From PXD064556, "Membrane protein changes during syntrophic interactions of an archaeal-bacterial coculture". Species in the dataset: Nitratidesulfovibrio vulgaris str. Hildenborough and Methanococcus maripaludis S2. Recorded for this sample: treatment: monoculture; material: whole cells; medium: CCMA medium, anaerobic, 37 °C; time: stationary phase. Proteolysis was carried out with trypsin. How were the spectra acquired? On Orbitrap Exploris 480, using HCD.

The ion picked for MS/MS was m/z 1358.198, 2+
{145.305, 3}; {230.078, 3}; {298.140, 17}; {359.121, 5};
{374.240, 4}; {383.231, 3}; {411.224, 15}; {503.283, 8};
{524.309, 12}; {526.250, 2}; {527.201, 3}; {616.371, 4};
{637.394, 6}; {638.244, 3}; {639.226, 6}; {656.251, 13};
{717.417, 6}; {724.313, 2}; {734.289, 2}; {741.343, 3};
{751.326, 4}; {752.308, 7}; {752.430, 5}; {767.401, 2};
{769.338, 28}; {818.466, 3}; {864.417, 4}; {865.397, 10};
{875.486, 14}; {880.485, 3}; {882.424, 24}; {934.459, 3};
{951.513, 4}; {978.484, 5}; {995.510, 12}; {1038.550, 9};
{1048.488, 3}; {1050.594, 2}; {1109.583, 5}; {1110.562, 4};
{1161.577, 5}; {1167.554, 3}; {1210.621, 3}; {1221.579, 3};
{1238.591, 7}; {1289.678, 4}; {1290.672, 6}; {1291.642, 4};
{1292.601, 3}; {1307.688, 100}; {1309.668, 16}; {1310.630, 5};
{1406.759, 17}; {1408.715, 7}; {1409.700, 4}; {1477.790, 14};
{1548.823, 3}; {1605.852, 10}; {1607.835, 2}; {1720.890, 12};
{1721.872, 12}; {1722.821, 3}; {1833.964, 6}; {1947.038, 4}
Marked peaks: y(3) at 374.240 | y(4) at 503.283 | y(5) at 616.371 | y(6) at 717.417 | y(7) at 818.466 | y(8) at 875.486 | y(9) at 1038.550 | y(10) at 1109.583 | y(11) at 1210.621 | y(12) at 1307.688 | y(13) at 1406.759 | y(14) at 1477.790 | y(15) at 1548.823 | y(16) at 1605.852 | y(17) at 1720.890 | y(18) at 1833.964 | y(19) at 1947.038 | b(2) at 230.078 | b(3) at 359.121 | b(6) at 656.251 | b(7) at 769.338 | b(8) at 882.424 | b(9) at 995.510 | b(11) at 1167.554 | b(12) at 1238.591 | y(12)-H2O at 1289.678 | y(12)-NH3 at 1290.672 | b(6)-H2O at 638.244 | b(6)-NH3 at 639.226 | b(7)-H2O at 751.326 | b(7)-NH3 at 752.308 | b(8)-H2O at 864.417 | b(8)-NH3 at 865.397 | b(9)-NH3 at 978.484 | b(12)-NH3 at 1221.579 | b(13)-NH3 at 1292.601 | a(7) at 741.343 | EPA internal at 298.140 | PAEI internal at 411.224 | PAEIL internal at 524.309 | PAEILI internal at 637.394
Sequence: DNEPAEILIDGAAVPTAYGTTIENLK
Reliability: confident
Competing matches: -
Chemical formula: C119H191N29O43
Intensity explained: 81%
Protein match: Rubrerythrin (MMP0633, Q6LZJ4)
Protein positions: 65-90
Species: Methanococcus maripaludis
Precursor neutral mass: 2714.381 Da